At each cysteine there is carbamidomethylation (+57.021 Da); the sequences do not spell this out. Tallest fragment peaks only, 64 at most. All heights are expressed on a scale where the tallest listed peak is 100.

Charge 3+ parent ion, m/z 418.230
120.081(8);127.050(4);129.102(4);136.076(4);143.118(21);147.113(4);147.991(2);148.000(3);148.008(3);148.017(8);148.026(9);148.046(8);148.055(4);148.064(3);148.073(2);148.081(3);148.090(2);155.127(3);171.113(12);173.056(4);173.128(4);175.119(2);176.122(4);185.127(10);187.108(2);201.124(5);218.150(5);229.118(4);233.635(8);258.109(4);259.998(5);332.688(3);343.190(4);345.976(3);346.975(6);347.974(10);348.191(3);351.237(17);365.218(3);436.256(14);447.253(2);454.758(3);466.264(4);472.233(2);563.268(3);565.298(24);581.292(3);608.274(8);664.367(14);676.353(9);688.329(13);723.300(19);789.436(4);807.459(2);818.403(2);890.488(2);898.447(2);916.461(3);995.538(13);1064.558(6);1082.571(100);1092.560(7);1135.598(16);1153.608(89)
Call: VASSTLLDDR[Label:13C(6)15N(4)]R[Label:13C(6)15N(4)] - 0.99
PTMs: a heavy SILAC label on R10 and a heavy SILAC label on R11 | Chemical formula: C38[13C]12H89N9[15N]8O19 | Share of listed intensity explained: 55% | Bond coverage: 9 of 10 | Observed mass: 1251.668 Da | Stretches of unproven order: none
Assigned peaks:
185.13 y1 +R[Label:13C(6)15N(4)]
351.24 y2 +R[Label:13C(6)15N(4)]
176.12 y2²⁺
466.26 y3 +D
233.64 y3²⁺
581.29 y4 +D
807.46 y6 +LL
454.76 y7²⁺ +T
995.54 y8 +S
1082.57 y9 +S
1153.61 y10 +A
171.11 b2 +VA
890.49 y7-H2O
1064.56 y9-H2O
1135.60 y10-H2O
143.12 a2
201.12 internal LD-CO
229.12 internal LD

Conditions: The specimen is from Homo sapiens. Jurkat-PD-1-OST cells mixed with SILAC heavy (Lys8/Arg10) Raji cells plus SEE, lysed in n-dodecyl-β-maltoside, Strep-Tactin affinity purification, trypsin digestion; Orbitrap Fusion Lumos HCD data-dependent acquisition. Recorded for this sample: strain: Jurkat T cells with heavy-labelled Raji B cells; material: PD-1-OST affinity-purified complexes from cell lysate; extract: Strep-Tactin affinity purification. The digest was prepared with trypsin. Spectra from Orbitrap Fusion Lumos. These are deconvoluted peaks, so an ion of higher charge, the precursor included, can appear at its 1+ m/z.